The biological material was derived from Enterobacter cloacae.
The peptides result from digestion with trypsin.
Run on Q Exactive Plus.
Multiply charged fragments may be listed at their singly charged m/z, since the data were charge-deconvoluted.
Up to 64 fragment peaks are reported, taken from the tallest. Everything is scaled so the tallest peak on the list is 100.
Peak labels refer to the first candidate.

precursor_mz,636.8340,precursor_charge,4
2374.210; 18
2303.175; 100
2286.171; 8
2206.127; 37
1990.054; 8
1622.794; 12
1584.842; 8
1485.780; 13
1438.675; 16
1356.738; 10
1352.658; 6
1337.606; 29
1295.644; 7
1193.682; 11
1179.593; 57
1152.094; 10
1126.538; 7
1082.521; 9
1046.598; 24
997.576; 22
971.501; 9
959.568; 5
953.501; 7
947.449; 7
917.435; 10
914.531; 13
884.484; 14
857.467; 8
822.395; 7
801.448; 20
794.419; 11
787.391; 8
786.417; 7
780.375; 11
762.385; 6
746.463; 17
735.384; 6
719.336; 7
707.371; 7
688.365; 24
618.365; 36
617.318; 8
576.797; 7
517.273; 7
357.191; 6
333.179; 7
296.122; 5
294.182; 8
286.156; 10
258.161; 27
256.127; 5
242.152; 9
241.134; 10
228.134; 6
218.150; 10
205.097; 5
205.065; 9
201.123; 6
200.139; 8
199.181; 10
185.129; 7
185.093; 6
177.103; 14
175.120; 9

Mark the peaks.
- y2+ +FK, 294.182
- y5+ +PNL, 618.365
- y6+ +K, 746.463
- y8+ +NV, 959.568
- y9+ +S, 1046.598
- y10+ +F, 1193.682
- y11+ +Y, 1356.738
- y12+ +E, 1485.780
- y13+ +V, 1584.842
- y16+ +YNK, 1990.054
- y18+ +SE, 2206.127
- y19+ +P, 2303.175
- y19++, 1152.094
- y20+ +A, 2374.210
- b3+ +VAA, 242.152
- y19-NH3+, 2286.171
- PSEYNK internal, 719.336

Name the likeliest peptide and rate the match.
VAAPSEYNKVEYFSNVKPNLFK (confident)

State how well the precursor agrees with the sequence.
The computed m/z is 636.8338; the error is therefore +0.3 ppm.

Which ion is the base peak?
The ion observed at m/z 2303.175 is y19+. It represents the last 19 residues (PSEYNKVEYFSNVKPNLFK), charge 1+.